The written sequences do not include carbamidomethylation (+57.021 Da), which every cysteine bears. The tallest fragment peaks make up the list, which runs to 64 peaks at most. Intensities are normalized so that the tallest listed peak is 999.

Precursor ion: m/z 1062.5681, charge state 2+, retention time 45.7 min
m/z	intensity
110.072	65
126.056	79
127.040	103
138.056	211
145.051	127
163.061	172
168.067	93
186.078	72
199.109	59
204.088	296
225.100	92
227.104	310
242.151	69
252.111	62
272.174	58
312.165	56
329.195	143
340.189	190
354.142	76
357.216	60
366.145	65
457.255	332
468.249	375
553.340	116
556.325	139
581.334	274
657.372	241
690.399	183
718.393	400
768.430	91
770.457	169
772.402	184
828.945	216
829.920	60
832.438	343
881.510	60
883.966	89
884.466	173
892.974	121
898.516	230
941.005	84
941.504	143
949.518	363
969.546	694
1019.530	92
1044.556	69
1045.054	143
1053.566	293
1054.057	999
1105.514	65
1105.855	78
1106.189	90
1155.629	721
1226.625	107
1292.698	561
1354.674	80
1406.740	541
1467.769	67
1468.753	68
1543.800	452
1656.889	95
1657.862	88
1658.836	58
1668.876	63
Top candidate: PEIQLHNHWAQLTVGAGPR
Confidence in the match: 0.99
Modified residues: none; Chemical formula: C95H146N30O26; Theoretical neutral mass: 2123.1025 Da; Bonds covered: 15 of 18; Stretches of unproven order: P1-E2, G15-A16, P18-R19
Identified fragments:
* 110.07 = imm H
* 199.11 = a(2)
* 227.10 = b(2)
* 242.15 = IQ internal
* 252.11 = HN internal
* 272.17 = y(2)
* 312.17 = y(3)-17
* 329.20 = y(3)
* 340.19 = b(3)
* 457.26 = y(5)
* 468.25 = b(4)
* 553.34 = a(5)
* 556.33 = y(6)
* 581.33 = b(5)
* 657.37 = y(7)
* 690.40 = a(6)
* 718.39 = b(6)
* 770.46 = y(8)
* 772.40 = y(14)^2
* 828.95 = y(15)^2
* 832.44 = b(7)
* 883.97 = y(16)-18^2
* 884.47 = y(16)-17^2
* 892.97 = y(16)^2
* 898.52 = y(9)
* 941.01 = y(17)-17^2
* 941.50 = y(17)-17^2 iso1
* 949.52 = y(17)^2
* 969.55 = y(10)
* 1053.57 = p-18^2
* 1054.06 = p-17^2
* 1155.63 = y(11)
* 1226.63 = b(10)
* 1292.70 = y(12)
* 1354.67 = b(11)
* 1406.74 = y(13)
* 1467.77 = b(12)
* 1543.80 = y(14)
* 1656.89 = y(15)

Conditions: Origin (species): Homo sapiens. Enzyme used for proteolysis: trypsin. Fragment ions were generated by HCD.